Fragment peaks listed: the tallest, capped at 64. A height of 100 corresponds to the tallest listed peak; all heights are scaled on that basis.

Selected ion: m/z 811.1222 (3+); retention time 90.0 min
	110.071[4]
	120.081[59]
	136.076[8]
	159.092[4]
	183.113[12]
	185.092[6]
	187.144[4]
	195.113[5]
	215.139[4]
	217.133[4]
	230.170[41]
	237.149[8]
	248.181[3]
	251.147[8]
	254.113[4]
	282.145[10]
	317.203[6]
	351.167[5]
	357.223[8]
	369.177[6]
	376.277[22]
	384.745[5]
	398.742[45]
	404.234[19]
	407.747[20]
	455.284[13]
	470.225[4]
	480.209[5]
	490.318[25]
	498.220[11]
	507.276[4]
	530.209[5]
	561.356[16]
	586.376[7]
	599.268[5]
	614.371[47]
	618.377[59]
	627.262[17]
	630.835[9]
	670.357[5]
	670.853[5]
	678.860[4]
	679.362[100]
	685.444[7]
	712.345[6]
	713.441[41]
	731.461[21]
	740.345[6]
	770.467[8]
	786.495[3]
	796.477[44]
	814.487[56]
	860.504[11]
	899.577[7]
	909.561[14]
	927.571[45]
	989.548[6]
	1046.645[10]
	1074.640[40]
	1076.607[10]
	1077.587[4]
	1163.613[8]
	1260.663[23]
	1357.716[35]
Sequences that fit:
1. [+229.1629]-SSPLVTLFPPSSEELGANK[+229.1629]: firm
Elemental formula: C104[13C]8H181N23[15N]2O34
Mass error: +1.5 ppm
Matched intensity: 81%
Cleavages seen: 16 of 18
Neutral mass: 2430.345 Da
Order not fixed by the main ion series: P3-L4
Peak annotations:
120.08 → imm F
185.09 → internal SP
187.14 → internal TL-CO
195.11 → internal PP
215.14 → internal TL
230.17 → tag ion
237.15 → y2-NH3 2+
282.15 → internal PPS
317.20 → b1
369.18 → internal PPSS
376.28 → y1
404.23 → b2
490.32 → y2
498.22 → internal PPSSE
530.21 → internal PSSEE
561.36 → y3
586.38 → a4
614.37 → b4
618.38 → y4
627.26 → internal PPSSEE
630.84 → y10 2+
670.36 → y11-H2O 2+
670.85 → y11-NH3 2+
679.36 → y11 2+
685.44 → a5
713.44 → b5
731.46 → y5
786.50 → a6
796.48 → b6-H2O
814.49 → b6
860.50 → y6
899.58 → a7
909.56 → b7-H2O
927.57 → b7
989.55 → y7
1046.65 → a8
1074.64 → b8
1163.61 → y9
1260.66 → y10
1357.72 → y11

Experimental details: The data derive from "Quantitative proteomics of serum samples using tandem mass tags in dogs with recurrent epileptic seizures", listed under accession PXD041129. This sample is of Canis lupus origin. Experimental condition: material: serum. Proteolysis: trypsin. Acquisition was done on Q Exactive.